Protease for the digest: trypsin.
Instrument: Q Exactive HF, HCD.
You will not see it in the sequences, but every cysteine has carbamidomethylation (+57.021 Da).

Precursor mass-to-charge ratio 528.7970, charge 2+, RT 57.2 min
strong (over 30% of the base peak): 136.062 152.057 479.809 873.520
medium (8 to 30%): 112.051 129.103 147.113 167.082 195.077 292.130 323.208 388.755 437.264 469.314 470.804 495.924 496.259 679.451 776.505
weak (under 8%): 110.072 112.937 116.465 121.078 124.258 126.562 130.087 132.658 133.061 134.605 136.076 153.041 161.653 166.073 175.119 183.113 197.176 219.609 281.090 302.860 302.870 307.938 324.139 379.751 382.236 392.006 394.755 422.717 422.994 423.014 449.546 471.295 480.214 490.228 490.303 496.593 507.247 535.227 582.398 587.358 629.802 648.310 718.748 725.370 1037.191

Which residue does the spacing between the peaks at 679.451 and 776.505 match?
gap=97.054; residue=proline (P); residue mass=97.053

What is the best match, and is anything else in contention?
LS(ph)PPLPPKK (99%)

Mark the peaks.
479.809 (precursor-H3PO4 2+); 679.451 (y6); 469.314 (y4); 776.505 (y7); 147.113 (y1); 388.755 (y7 2+); 129.103 (y1-H2O); 323.208 (internal PPK); 490.303 (b5-H3PO4); 281.090 (b2); 130.087 (y1-NH3); 183.113 (b2-H3PO4); 582.398 (y5); 587.358 (b6-H3PO4)

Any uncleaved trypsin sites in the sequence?
1; cleavage was missed after K8.

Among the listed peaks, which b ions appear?
b2.

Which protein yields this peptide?
Phosphatase and actin regulator 1 (PHACTR1, Q9C0D0), residues 236 to 244.

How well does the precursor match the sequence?
Calc. m/z 528.7963, error +1.3 ppm.